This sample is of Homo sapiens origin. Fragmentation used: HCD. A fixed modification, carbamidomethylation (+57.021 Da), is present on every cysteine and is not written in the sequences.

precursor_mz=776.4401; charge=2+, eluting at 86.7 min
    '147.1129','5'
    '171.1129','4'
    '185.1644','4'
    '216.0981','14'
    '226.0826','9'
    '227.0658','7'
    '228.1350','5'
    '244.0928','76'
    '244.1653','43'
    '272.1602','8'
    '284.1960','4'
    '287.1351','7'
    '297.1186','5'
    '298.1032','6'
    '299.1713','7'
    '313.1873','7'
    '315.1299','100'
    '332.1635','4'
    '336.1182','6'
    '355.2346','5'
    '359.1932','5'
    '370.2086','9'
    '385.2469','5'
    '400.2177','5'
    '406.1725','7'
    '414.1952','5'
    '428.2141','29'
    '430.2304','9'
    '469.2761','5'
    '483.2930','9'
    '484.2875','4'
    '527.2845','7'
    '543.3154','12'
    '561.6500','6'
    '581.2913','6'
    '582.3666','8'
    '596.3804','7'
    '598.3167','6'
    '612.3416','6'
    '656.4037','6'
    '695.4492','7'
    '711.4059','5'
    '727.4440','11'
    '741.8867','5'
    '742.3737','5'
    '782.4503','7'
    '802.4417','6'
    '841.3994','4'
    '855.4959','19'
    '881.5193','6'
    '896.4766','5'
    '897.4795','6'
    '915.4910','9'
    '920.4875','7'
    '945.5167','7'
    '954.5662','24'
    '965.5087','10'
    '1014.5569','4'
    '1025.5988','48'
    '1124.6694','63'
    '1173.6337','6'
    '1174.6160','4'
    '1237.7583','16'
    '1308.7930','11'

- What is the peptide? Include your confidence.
  NEAIVAVQAIIADPK, confident

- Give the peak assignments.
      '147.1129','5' y1
    '171.1129','4' internal-VA
    '185.1644','4' none
    '216.0981','14' a2
    '226.0826','9' b2-H2O
    '227.0658','7' b2-NH3
    '228.1350','5' internal-VQ
    '244.0928','76' b2
    '244.1653','43' y2
    '272.1602','8' none
    '284.1960','4' internal-AIV
    '287.1351','7' a3
    '297.1186','5' b3-H2O
    '298.1032','6' b3-NH3
    '299.1713','7' internal-AVQ
    '313.1873','7' internal-QAI
    '315.1299','100' b3
    '332.1635','4' none
    '336.1182','6' none
    '355.2346','5' internal-AIVA
    '359.1932','5' y3
    '370.2086','9' internal-AVQA
    '385.2469','5' none
    '400.2177','5' a4
    '406.1725','7' none
    '414.1952','5' none
    '428.2141','29' b4
    '430.2304','9' y4
    '469.2761','5' y9-NH3++
    '483.2930','9' none
    '484.2875','4' none
    '527.2845','7' b5
    '543.3154','12' y5
    '561.6500','6' none
    '581.2913','6' b6-NH3
    '582.3666','8' none
    '596.3804','7' none
    '598.3167','6' b6
    '612.3416','6' none
    '656.4037','6' y6
    '695.4492','7' none
    '711.4059','5' none
    '727.4440','11' y7
    '741.8867','5' none
    '742.3737','5' none
    '782.4503','7' none
    '802.4417','6' none
    '841.3994','4' none
    '855.4959','19' y8
    '881.5193','6' none
    '896.4766','5' b9
    '897.4795','6' b9 isotope
    '915.4910','9' none
    '920.4875','7' none
    '945.5167','7' none
    '954.5662','24' y9
    '965.5087','10' none
    '1014.5569','4' none
    '1025.5988','48' y10
    '1124.6694','63' y11
    '1173.6337','6' none
    '1174.6160','4' none
    '1237.7583','16' y12
    '1308.7930','11' y13